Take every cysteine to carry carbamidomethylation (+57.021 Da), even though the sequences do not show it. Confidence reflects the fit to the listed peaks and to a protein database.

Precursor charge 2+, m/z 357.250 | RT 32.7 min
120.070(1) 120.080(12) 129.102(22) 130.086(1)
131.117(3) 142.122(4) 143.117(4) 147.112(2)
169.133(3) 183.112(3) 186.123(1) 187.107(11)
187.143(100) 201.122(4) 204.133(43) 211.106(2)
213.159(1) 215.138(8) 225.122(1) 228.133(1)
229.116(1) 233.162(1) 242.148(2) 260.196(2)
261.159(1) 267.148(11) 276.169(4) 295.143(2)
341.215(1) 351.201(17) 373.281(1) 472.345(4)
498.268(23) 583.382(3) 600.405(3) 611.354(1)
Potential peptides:
1. LGAVLLK | 0.80
2. AIGVILK | 0.10
Peak identities, assuming the first:
129.102  y1-H2O
130.086  y1-NH3
143.117  a2
147.112  y1
242.148  b3
260.196  y2
341.215  b4
373.281  y3
472.345  y4
583.382  y6-NH3
600.405  y6

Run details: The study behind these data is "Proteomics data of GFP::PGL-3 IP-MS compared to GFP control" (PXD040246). Species of origin: Caenorhabditis elegans. The sample was digested using trypsin. Precursors were fragmented using HCD; instrument: Orbitrap Exploris 480.